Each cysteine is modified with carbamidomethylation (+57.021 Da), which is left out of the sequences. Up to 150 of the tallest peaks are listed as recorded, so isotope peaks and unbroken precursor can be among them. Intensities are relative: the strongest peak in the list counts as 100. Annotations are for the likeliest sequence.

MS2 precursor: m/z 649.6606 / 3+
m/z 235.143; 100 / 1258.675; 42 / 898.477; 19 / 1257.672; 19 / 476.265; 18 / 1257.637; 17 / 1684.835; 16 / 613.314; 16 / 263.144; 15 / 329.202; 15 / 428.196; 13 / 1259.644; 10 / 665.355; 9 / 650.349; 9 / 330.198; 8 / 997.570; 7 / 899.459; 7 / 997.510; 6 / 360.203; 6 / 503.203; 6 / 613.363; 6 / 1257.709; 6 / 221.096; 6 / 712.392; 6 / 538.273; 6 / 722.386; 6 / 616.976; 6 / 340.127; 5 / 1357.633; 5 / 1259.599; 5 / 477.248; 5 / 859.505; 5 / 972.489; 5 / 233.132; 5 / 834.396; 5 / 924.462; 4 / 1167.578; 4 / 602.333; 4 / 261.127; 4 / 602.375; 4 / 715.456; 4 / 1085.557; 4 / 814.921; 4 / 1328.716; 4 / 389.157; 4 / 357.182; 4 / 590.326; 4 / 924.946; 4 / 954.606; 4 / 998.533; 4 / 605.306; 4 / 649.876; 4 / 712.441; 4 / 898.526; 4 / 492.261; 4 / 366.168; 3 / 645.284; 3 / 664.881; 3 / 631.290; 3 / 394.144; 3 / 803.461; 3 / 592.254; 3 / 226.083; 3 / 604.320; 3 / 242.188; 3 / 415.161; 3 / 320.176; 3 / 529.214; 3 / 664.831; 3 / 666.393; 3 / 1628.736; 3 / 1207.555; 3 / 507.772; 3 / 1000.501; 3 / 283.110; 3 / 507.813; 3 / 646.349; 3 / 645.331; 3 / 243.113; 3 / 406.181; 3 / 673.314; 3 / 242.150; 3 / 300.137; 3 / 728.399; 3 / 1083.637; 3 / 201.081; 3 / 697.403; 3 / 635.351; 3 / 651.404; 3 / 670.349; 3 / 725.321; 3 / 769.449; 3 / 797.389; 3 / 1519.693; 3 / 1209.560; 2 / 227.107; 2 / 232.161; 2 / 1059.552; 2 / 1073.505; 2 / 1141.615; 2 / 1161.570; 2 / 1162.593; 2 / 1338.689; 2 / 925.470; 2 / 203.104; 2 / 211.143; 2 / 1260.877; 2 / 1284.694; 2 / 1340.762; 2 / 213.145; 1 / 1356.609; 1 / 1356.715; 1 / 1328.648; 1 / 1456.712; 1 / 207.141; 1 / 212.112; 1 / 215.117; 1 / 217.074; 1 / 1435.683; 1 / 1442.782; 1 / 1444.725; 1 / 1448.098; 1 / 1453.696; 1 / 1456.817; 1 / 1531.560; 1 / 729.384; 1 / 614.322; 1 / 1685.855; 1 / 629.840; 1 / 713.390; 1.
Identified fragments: y3 +PGR = 329.202, y4 +F = 476.265, y5 +H = 613.314, y6 +V = 712.392, y7 +W = 898.477, y8 +V = 997.510, y10 +PY = 1257.637, y11 +A = 1328.716, y11++ = 664.831, y12 +N = 1442.782, y15 +GGQ = 1684.835, y16++ +Y = 924.462, b2 +VY = 263.144, y2-NH3 = 215.117, y15-NH3++ = 834.396, b7-NH3 = 673.314, b13-H2O = 1453.696, a2 = 235.143, internal-GGQ = 243.113, internal-GQN = 300.137, internal-YGGQ = 406.181, y5 isotope = 614.322, y6 isotope = 713.390, y15 isotope = 1685.855
Rank 1: VYGGQNAPYVWVHFPGR
Assignment confidence: 0.99
Other possibilities: nothing close
Calculated monoisotopic mass: 1945.9588 Da; Explained intensity: 38%; Bond coverage: 11 of 16; Source protein: Aminotransferase, class I/classII (COLO4_17825, A0A1R3JBC4); Organism: Corchorus olitorius

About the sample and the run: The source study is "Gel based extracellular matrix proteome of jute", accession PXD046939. Sample organism: Corchorus olitorius. Sample details: strain: O-4; material: seedling. Protease for the digest: trypsin. Acquired on TripleTOF 6600.